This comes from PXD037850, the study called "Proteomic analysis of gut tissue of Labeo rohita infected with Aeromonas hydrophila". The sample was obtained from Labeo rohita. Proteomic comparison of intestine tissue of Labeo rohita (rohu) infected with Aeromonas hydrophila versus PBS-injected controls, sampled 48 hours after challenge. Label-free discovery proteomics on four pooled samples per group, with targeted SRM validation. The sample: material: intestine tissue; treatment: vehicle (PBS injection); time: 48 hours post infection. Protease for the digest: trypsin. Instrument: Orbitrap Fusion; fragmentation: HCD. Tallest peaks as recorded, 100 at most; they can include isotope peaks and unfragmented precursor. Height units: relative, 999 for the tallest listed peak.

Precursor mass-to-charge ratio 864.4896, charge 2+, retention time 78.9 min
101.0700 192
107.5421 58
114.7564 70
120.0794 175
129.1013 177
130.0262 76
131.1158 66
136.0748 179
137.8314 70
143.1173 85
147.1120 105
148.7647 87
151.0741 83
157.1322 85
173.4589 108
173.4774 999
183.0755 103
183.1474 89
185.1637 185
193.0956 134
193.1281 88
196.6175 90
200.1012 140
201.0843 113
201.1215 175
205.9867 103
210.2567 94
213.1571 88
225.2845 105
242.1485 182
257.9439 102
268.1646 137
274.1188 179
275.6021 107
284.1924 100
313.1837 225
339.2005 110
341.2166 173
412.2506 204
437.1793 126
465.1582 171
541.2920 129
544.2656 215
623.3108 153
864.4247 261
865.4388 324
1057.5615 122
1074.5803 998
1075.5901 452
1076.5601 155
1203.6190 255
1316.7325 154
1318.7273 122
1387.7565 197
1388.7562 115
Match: VLQALEPIQLAQNYK - 0.99
Chemical formula: C79H130N20O23; Intensity explained: 43%; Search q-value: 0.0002; Precursor neutral mass: 1726.965 Da; Residues whose order the peaks leave open: V1-L2, P7-L10, A11-Y14
Fragment assignments:
101.0700: imm Q
129.1013: y1-H2O
136.0748: imm Y
147.1120: y1
185.1637: a2
213.1571: b2
313.1837: internal LQA
339.2005: internal PIQ
341.2166: b3
412.2506: b4
623.3108: y5
1057.5615: y9-NH3
1074.5803: y9
1075.5901: y9 iso1
1203.6190: y10
1316.7325: y11
1387.7565: y12
1388.7562: y12 iso1